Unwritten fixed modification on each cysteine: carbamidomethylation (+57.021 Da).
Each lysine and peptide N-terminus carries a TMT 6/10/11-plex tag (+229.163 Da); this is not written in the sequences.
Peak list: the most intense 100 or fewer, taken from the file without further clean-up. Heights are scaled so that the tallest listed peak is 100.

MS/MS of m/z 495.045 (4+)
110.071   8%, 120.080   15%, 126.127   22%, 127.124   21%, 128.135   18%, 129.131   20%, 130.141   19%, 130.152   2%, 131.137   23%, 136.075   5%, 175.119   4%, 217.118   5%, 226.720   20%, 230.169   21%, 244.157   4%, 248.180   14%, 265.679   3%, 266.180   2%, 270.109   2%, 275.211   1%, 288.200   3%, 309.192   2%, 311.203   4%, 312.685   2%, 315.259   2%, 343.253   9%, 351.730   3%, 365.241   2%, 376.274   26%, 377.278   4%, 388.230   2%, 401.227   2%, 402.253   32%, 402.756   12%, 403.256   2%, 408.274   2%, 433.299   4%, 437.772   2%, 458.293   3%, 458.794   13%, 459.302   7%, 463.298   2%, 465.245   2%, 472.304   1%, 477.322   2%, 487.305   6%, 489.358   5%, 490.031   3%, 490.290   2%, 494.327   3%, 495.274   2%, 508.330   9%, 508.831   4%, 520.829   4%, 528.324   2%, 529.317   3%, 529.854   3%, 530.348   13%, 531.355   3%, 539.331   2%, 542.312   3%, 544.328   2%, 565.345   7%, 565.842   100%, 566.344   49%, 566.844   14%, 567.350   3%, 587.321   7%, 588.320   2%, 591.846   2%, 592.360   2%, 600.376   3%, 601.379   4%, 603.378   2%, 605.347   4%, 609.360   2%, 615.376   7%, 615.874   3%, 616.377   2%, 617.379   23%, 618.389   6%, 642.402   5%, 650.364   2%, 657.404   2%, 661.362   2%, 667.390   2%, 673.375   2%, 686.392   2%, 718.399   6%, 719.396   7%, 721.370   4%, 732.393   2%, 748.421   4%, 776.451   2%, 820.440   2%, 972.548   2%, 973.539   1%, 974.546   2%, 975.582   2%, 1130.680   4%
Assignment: KTDIVDVMSAT(-h2o)K - 85%; anything else - 15%
Elemental formula: C79[13C]12H156N17[15N]3O25S | Calculated monoisotopic mass: 1976.1585 Da | Intensity explained: 66% | Backbone bonds with an ion: 8 of 11 | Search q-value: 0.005 | Measured neutral mass: 1976.151 Da
Fragment matches:
126.127  reporter ion
127.124  reporter ion
128.135  reporter ion
129.131  reporter ion
130.141  reporter ion
131.137  reporter ion
230.169  cleaved tag
265.679  y(3)²⁺
309.192  y(4)²⁺
376.274  y(1)
377.278  y(1)+i
402.253  b(3)²⁺
402.756  b(3)²⁺+i
403.256  b(3)²⁺+2i
458.794  b(4)²⁺
459.302  b(4)²⁺+i
508.330  b(5)²⁺
508.831  b(5)²⁺+i
530.348  y(3)
531.355  y(3)+i
565.842  b(6)²⁺
566.344  b(6)²⁺+i
566.844  b(6)²⁺+2i
567.350  b(6)²⁺+3i
615.376  b(7)²⁺
615.874  b(7)²⁺+i
616.377  b(7)²⁺+2i
617.379  y(4)
618.389  y(4)+i
748.421  y(5)
1130.680  b(6)

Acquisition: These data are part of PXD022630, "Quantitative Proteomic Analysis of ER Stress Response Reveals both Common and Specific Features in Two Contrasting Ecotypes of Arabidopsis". Organism: Arabidopsis thaliana. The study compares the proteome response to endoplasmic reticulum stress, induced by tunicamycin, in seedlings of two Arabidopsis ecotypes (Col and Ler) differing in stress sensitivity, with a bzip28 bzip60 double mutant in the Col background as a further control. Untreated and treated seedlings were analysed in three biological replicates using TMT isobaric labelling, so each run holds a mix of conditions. Recorded for this sample: material: whole seedlings. Protein digestion was performed with trypsin. Acquisition: HCD on Q Exactive.